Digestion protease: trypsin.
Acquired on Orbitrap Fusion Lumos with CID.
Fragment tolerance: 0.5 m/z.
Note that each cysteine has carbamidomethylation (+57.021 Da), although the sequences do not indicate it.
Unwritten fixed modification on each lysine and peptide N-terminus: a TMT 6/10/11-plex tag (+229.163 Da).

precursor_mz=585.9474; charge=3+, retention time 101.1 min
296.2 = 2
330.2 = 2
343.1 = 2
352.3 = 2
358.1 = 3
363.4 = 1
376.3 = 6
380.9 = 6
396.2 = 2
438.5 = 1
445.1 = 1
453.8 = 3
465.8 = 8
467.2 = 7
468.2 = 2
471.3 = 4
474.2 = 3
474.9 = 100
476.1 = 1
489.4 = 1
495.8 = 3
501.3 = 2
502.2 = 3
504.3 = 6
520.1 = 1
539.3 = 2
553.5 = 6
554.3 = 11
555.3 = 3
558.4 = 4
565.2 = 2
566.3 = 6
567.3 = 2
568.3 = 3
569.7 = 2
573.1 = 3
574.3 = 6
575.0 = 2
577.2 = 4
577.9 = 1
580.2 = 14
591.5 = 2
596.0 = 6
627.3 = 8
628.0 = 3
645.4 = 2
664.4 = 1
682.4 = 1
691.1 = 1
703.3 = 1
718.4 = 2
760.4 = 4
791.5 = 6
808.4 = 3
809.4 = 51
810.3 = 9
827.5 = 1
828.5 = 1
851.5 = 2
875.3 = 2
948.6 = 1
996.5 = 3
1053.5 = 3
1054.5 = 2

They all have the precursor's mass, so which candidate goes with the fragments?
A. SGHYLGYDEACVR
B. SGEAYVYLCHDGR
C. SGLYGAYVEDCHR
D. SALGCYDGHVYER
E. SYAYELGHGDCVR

D.

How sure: very high, 99%
Identified fragments: y12-H2O³⁺ or y12-NH3³⁺ 474.9, precursor-H2O³⁺ 580.2, y3 467.2, y4 566.3, b12²⁺ 791.5, b9²⁺ 596.0, b4 558.4, y6 760.4, b7 996.5, b8 1053.5, b5 718.4, y3+i 468.2, b10²⁺ 645.4, y4+i 567.3, b8+i 1054.5, y7 875.3